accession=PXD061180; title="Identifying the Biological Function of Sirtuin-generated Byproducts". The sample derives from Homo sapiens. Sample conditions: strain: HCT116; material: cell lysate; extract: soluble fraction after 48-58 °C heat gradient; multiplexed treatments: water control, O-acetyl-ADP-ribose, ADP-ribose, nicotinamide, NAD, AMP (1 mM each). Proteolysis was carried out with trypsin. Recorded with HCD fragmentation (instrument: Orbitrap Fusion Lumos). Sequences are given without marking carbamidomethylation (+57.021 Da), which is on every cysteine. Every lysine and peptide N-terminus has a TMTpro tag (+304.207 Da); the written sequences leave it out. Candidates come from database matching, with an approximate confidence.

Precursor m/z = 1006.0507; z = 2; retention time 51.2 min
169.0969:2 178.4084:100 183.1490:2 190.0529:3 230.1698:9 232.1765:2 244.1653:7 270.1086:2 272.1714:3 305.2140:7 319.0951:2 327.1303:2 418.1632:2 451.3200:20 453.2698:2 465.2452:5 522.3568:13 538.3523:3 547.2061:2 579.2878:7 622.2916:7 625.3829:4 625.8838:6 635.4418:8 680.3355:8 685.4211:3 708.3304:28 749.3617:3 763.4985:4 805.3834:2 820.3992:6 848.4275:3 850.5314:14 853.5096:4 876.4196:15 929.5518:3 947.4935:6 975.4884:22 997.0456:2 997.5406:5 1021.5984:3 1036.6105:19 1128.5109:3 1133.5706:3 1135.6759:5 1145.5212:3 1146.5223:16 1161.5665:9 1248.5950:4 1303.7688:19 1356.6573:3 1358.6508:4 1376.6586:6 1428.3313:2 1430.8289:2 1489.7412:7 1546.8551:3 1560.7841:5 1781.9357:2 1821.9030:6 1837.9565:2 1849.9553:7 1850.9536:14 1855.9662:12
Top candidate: CNEPAVWSQLAK
Confidence in the match: confident, 99%
Other candidates: nothing close
Modifications: only the fixed ones; Mass error: +0.7 ppm; Intensity explained: 50%; Bond coverage: 11 of 11; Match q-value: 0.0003; Neutral mass: 2010.087 Da
Ion assignments:
- 451.3200: y1+
- 522.3568: y2+
- 635.4418: y3+
- 763.4985: y4+
- 850.5314: y5+
- 1036.6105: y6+
- 1135.6759: y7+
- 1303.7688: y9+
- 1546.8551: y11+
- 465.2452: b1+
- 579.2878: b2+
- 708.3304: b3+
- 805.3834: b4+
- 876.4196: b5+
- 975.4884: b6+
- 1161.5665: b7+
- 1248.5950: b8+
- 1376.6586: b9+
- 1489.7412: b10+
- 1560.7841: b11+
- 1358.6508: b9-H2O+
- 680.3355: a3+
- 848.4275: a5+
- 947.4935: a6+
- 1133.5706: a7+
- 997.0456: precursor-H2O++
- 997.5406: precursor-NH3++
- 169.0969: PA internal
- 305.2140: tag ion